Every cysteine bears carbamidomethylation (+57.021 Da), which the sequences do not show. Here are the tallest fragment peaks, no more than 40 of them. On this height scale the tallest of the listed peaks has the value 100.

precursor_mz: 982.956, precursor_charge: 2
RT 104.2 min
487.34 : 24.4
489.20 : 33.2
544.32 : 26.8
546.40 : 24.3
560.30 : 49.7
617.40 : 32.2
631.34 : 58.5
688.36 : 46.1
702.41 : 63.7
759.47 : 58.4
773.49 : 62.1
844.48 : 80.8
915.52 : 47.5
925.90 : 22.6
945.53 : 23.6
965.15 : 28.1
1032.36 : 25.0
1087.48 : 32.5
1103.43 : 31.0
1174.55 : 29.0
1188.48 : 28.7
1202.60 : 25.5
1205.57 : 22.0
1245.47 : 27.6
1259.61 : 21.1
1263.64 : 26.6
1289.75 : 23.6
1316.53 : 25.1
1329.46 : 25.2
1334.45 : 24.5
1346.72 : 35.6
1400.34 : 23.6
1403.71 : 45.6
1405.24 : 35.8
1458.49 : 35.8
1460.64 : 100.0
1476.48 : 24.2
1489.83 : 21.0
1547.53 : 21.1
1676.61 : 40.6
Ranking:
  GGYGGLGGGSDTAAAAAAAAEGGR (99%)
Modifications: none | Molecular formula: C79H125N27O32 | Matched intensity: 72% | Backbone bonds with an ion: 16 of 23 | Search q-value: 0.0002 | Protein: Major ampullate spidroin 3B variant 2 (MaSp3B2, A0A8X7BMF5) | Position in protein: 287-310 | Precursor neutral mass: 1963.897 Da
Fragment ions:
487.34	b6-H2O+
489.20	y5+
544.32	b7-H2O+ or y13++
560.30	y6+
631.34	y7+
702.41	y8+
773.49	y9+
844.48	y10+
915.52	y11+
925.90	y22++
945.53	y23-H2O++
1032.36	b13-H2O+
1087.48	y13+
1103.43	b14-H2O+
1174.55	b15-H2O+
1202.60	y14+
1245.47	b16-H2O+
1263.64	b16+
1289.75	y15+
1316.53	b17-H2O+
1334.45	b17+
1346.72	y16+
1403.71	y17+
1460.64	y18+
1476.48	b19+
1547.53	b20+
1676.61	b21+

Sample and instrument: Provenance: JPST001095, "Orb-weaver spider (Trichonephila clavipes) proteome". Species: Trichonephila clavipes. Sample conditions: material: dragline silk. Peptides were generated by digestion with trypsin. The peptides were measured on LTQ Orbitrap. Fragment tolerance: 0.5 m/z.